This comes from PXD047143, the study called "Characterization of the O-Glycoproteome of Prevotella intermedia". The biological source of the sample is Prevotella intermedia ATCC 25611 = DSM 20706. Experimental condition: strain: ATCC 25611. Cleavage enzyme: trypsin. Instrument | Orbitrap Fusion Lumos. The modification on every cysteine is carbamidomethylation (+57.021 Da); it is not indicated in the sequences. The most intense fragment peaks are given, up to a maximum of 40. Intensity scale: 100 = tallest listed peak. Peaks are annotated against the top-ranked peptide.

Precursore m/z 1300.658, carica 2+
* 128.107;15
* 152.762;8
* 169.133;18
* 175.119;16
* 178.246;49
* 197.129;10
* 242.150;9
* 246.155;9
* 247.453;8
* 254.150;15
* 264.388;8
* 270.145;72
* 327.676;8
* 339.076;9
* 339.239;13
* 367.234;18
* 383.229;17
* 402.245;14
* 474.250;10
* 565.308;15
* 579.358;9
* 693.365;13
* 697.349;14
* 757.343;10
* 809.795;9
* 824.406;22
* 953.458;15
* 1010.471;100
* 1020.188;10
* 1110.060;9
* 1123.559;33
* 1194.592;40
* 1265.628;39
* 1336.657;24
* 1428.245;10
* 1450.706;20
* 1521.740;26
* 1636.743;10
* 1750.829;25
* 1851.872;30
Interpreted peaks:
| m/z | ion |
|---|---|
| 175.119 | y1 |
| 246.155 | y2 |
| 402.245 | y4 |
| 565.308 | y5 |
| 693.365 | y6 |
| 824.406 | y7 |
| 953.458 | y8 |
| 1010.471 | y9 |
| 1123.559 | y10 |
| 1194.592 | y11 |
| 1265.628 | y12 |
| 1336.657 | y13 |
| 1450.706 | y14 |
| 1521.740 | y15 |
| 1750.829 | y17 |
| 1851.872 | y18 |
| 270.145 | b2 |
| 383.229 | b3 |
| 128.107 | a1 |
| 242.150 | a2 |
| 169.133 | int. PV-CO |
| 197.129 | int. PV |
| 254.150 | int. PVG |
| 367.234 | int. IPVG |
Peptide candidates:
  (+42.01)-LNIPVGLTNDANAAAIGEMQYGVAR [medium]
Precursor neutral mass: 2599.301 Da